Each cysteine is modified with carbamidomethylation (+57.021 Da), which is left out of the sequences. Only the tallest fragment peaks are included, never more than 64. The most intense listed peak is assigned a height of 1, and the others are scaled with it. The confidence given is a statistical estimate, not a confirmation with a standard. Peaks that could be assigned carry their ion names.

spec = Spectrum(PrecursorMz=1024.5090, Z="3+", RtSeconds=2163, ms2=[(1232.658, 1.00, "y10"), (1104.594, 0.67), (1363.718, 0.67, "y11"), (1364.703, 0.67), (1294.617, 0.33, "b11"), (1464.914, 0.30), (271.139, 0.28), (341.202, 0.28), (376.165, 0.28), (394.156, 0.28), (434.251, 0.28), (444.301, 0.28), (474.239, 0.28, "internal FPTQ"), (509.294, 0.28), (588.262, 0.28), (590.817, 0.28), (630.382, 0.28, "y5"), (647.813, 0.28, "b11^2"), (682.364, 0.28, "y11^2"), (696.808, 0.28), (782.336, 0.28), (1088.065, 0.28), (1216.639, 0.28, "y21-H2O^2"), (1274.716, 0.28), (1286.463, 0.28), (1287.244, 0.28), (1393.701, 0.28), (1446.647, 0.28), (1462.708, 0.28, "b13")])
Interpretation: DQLQHTTNDQLPAVFMEFPTQLELQK
Confidence in the match: tentative
Precursor neutral mass: 3070.505 Da

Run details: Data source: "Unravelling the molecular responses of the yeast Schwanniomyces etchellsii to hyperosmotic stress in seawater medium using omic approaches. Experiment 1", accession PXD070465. Sample details: organism: Schwanniomyces etchellsii; strain: CECT 11406; material: yeast cells. The enzyme used for digestion was trypsin. The instrument in this experiment was TripleTOF 6600+.